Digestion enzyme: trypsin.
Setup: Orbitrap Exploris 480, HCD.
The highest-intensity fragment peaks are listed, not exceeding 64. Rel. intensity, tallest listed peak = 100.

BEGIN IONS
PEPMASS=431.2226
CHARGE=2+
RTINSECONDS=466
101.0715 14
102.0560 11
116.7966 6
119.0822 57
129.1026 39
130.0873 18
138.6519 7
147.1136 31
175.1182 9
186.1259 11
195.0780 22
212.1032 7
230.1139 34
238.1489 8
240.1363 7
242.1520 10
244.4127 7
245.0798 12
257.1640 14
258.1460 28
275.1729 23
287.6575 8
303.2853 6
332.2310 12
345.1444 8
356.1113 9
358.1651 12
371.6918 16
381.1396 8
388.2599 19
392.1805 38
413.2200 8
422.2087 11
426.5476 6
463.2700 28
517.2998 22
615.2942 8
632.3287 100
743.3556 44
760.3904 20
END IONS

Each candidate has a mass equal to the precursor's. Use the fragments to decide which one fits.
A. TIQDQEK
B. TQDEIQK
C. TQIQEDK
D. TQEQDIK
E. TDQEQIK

B, namely TQDEIQK. Matched b and y ions: 2 for A, 8 for B, 4 for C, 4 for D and 5 for E.

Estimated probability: 99%
Peak annotations: 101.0715 = immonium Q; 102.0560 = immonium E; 129.1026 = y1-H2O; 130.0873 = y1-NH3; 147.1136 = y1; 212.1032 = b2-H2O; 230.1139 = b2; 242.1520 = int(IQ); 245.0798 = int(DE); 257.1640 = y2-H2O; 258.1460 = y2-NH3; 275.1729 = y2; 345.1444 = b3; 358.1651 = int(DEI); 371.6918 = y6-H2O 2+; 388.2599 = y3; 422.2087 = parent-H2O 2+; 517.2998 = y4; 615.2942 = y5-NH3; 632.3287 = y5; 743.3556 = y6-NH3; 760.3904 = y6